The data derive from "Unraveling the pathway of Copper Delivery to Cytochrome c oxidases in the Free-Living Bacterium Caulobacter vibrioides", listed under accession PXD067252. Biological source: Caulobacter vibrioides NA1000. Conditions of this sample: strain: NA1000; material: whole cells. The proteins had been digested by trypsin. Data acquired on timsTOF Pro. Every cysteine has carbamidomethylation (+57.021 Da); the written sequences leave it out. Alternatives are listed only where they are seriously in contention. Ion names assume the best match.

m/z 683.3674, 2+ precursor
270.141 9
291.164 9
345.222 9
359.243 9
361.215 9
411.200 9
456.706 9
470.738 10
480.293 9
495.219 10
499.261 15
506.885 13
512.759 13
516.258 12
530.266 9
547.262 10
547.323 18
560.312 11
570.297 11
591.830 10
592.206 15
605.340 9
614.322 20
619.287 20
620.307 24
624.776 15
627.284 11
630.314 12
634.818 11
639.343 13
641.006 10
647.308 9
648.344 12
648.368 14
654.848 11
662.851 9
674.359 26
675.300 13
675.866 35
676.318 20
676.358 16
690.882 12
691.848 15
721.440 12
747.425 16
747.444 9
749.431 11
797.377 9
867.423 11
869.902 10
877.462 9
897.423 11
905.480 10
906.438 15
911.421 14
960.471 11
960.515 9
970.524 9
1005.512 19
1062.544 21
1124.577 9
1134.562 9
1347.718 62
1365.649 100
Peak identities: y3 361.215, y5 547.323, y7 747.444, y9 1062.544, b4 619.287, b7 906.438, b8 1005.512, parent-18^2+ 674.359
Peptide: RFWELSSVVSR 0.90
Theoretical neutral mass: 1364.7201 Da | Precursor mass error: +0.1 ppm | Intensity explained: 14% | Taxon: Caulobacter vibrioides | Order not fixed by the main ion series: R1-F2, W3-E4, L5-S6, V9-R11